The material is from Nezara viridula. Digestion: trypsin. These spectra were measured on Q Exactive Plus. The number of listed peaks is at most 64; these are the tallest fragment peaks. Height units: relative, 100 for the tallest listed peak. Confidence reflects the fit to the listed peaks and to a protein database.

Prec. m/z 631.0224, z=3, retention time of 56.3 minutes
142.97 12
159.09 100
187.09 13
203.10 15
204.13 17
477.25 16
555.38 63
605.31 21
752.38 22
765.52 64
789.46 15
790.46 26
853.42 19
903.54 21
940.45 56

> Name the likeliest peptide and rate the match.
  KLISLPLWSTFQC(cam)LGK: 99%

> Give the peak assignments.
Imm-W 159.09
y2 204.13
y4 477.25
b5 555.38
y5 605.31
y6 752.38
b7 765.52
y7 853.42
y8 940.45

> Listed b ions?
b5 and b7.

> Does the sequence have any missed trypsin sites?
It contains 1, located after K1.